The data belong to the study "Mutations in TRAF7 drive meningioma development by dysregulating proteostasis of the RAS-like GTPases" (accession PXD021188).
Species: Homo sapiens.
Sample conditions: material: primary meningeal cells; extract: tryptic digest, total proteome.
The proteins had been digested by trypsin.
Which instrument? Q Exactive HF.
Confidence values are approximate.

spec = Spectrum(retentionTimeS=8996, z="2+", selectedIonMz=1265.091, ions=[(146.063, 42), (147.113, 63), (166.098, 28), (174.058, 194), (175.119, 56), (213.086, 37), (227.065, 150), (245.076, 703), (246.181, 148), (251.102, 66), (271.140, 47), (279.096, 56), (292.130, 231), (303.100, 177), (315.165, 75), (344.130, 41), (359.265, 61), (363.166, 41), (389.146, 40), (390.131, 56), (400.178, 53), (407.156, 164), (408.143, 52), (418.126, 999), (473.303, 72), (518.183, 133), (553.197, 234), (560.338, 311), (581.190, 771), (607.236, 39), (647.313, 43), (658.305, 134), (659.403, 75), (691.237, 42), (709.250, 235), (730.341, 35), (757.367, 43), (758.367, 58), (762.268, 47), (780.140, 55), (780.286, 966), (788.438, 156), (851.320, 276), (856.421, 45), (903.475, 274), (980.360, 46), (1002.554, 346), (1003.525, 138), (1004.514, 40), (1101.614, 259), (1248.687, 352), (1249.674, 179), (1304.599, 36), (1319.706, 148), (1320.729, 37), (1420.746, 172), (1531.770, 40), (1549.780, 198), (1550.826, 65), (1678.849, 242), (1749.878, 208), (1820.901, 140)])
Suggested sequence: (ac)-MEDYQAAEETAFVVDEVSNIVK, probability 0.99
Chemical formula: C110H169N25O41S | Theoretical neutral mass: 2528.1629 Da | Share of listed intensity explained: 87% | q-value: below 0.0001 | Observed mass: 2528.167 Da
Labelled peaks: 147.113: y1, 246.181: y2, 359.265: y3, 473.303: y4, 560.338: y5, 659.403: y6, 788.438: y7, 903.475: y8, 1002.554: y9, 1101.614: y10, 1248.687: y11, 1319.706: y12, 1420.746: y13, 1549.780: y14, 1678.849: y15, 1749.878: y16, 1820.901: y17, 174.058: b1, 303.100: b2, 418.126: b3, 581.190: b4, 709.250: b5, 780.286: b6, 851.320: b7, 980.360: b8, 1531.770: y14-H2O, 691.237: b5-H2O, 762.268: b6-H2O, 146.063: a1, 390.131: a3, 553.197: a4, 227.065: internal ED-H2O, 245.076: internal ED, 251.102: internal DY-CO, 271.140: internal QAA, 279.096: internal DY, 292.130: internal YQ, 315.165: internal SNI, 363.166: internal YQA, 407.156: internal DYQ